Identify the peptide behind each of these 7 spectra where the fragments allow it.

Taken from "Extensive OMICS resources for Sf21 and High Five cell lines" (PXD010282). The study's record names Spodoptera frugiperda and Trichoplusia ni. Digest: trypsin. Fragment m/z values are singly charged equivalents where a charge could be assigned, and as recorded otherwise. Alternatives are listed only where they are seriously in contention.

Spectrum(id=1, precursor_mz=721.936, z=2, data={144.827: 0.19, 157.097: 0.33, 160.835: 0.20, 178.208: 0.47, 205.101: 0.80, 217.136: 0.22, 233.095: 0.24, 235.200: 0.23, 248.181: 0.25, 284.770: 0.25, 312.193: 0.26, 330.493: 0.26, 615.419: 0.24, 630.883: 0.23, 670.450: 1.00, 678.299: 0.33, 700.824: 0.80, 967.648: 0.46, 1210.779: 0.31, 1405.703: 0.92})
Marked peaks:
- y6+, 670.45
- y9+, 967.65
- y12+, 1210.78
- b2+, 233.10
- a2+, 205.10
- int. PIT, 312.19
Candidates, best first:
1. TMSGVALIPITVIK [0.60]
2. other [0.40]

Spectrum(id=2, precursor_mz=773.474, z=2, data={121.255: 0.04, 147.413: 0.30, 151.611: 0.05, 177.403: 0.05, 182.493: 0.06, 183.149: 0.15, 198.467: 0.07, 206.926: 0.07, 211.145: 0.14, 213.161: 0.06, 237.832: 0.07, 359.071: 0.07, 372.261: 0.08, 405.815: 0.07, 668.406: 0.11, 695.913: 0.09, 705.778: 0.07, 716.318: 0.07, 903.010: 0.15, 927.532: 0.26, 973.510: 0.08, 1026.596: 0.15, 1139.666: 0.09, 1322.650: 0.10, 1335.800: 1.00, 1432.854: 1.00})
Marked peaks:
- y3+, 372.26
- y9+, 927.53
- y10+, 1026.60
- y11+, 1139.67
- y13+, 1335.80
- y13++, 668.41
- y14+, 1432.85
- b2+, 211.15
- a2+, 183.15
- int. VL, 213.16
Candidates, best first:
1. LPPVLVGVLGNDPKK [0.90]
Explained intensity: 68%

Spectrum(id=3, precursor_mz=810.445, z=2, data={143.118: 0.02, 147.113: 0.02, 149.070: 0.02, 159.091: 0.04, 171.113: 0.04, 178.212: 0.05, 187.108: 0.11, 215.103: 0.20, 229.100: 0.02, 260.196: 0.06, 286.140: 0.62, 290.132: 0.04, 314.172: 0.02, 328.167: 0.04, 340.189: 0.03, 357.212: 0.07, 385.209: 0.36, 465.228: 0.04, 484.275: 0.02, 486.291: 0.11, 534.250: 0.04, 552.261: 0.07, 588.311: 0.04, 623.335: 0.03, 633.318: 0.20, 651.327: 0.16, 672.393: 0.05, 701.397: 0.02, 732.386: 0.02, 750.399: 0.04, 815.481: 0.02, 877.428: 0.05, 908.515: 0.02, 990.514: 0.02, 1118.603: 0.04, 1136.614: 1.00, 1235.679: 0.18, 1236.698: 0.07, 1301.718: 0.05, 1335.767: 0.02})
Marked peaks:
- y1+, 147.11
- y2+, 260.20
- y4+, 486.29
- y6+, 672.39
- y8+, 908.52
- y10+, 1136.61
- y11+, 1235.68
- b2+, 215.10
- b3+, 286.14
- b4+, 385.21
- b5+, 484.28
- y10-H2O+, 1118.60
- a2+, 187.11
- a4+, 357.21
- int. VA-CO, 143.12
- int. VA, 171.11
- int. PM, 229.10
- int. VPM, 328.17
- int. PEL, 340.19
- int. PMVH, 465.23
- int. PMVHS, 552.26
- int. PMVHSV, 651.33
Candidates, best first:
1. DVAVVPMVHSVPELK [0.99]
Explained intensity: 81%

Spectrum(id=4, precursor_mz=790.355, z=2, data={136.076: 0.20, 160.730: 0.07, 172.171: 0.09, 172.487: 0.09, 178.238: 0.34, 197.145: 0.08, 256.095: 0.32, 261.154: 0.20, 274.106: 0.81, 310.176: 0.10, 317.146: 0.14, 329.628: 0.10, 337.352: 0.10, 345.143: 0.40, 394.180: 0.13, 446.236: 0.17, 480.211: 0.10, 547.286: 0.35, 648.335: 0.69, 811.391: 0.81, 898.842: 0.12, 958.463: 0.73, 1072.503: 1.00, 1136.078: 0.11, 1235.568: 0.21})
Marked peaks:
- y2+, 261.15
- y4+, 446.24
- y5+, 547.29
- y6+, 648.34
- y7+, 811.39
- y8+, 958.46
- y9+, 1072.50
- y10+, 1235.57
- b3+, 274.11
- b4+, 345.14
- b3-H2O+, 256.10
- a4+, 317.15
- imm(Y), 136.08
Candidates, best first:
1. ASDAYNFYTTGQNK [0.99]
Explained intensity: 81%

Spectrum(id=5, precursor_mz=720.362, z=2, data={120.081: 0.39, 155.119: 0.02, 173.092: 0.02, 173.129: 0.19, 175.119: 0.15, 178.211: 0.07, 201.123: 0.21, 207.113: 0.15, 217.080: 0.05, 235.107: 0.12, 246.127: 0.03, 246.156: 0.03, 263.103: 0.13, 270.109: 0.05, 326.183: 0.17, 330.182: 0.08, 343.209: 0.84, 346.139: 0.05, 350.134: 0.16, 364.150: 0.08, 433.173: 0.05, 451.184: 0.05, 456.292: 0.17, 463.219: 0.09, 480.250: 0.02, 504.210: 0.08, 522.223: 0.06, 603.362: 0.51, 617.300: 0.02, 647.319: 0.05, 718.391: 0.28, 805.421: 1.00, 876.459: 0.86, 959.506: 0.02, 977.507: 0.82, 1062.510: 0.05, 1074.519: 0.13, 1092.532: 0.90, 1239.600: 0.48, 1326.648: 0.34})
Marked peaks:
- y1+, 175.12
- y2+, 246.16
- y3+, 343.21
- y4+, 456.29
- y5+, 603.36
- y6+, 718.39
- y7+, 805.42
- y8+, 876.46
- y9+, 977.51
- y10+, 1092.53
- y11+, 1239.60
- b2+, 201.12
- b4+, 463.22
- y3-NH3+, 326.18
- y9-H2O++, 480.25
- y10-H2O+, 1074.52
- b3-H2O+, 330.18
- a2+, 173.13
- int. TA, 173.09
- int. SF-CO, 207.11
- int. DT, 217.08
- int. SF, 235.11
- int. FD, 263.10
- int. FDT-H2O, 346.14
- int. SFD, 350.13
- int. FDT, 364.15
- int. SFDT, 451.18
- imm(F), 120.08
Candidates, best first:
1. LSFDTASDFIPAR [0.99]
Explained intensity: 91%

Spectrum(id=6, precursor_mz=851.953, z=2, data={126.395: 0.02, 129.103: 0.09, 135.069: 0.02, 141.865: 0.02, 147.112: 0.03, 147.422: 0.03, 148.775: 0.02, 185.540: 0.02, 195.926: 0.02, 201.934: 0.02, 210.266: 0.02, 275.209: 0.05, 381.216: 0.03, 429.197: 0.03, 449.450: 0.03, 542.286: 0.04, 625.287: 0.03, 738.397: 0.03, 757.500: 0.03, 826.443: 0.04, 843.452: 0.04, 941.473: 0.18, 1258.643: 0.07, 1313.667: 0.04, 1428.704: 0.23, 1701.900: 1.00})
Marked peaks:
- y1+, 147.11
- y2+, 275.21
- b7+, 826.44
- b8+, 941.47
- b12+, 1313.67
- b13+, 1428.70
- y1-H2O+, 129.10
- precursor-NH3++, 843.45
Candidates, best first:
1. RNEVVLDDLSTADKK [0.90]
Explained intensity: 32%

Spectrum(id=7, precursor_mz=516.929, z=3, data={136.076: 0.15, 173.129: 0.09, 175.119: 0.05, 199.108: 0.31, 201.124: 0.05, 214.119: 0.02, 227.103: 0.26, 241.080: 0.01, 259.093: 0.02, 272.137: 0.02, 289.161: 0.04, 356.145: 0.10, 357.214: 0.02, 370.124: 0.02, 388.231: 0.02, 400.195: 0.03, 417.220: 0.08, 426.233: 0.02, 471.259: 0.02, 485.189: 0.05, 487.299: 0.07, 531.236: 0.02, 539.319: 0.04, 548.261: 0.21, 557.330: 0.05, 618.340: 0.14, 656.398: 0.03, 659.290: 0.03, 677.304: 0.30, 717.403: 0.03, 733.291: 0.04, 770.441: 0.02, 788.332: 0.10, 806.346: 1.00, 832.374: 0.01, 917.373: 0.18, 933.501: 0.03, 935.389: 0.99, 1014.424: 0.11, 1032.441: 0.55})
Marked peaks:
- y1+, 175.12
- y3+, 388.23
- y4+, 487.30
- y5+, 618.34
- y6+, 717.40
- b7+, 832.37
- imm(Y), 136.08
Candidates, best first:
1. YPEVEDVVMVNVR [0.85]
2. other [0.15]
Explained intensity: 9%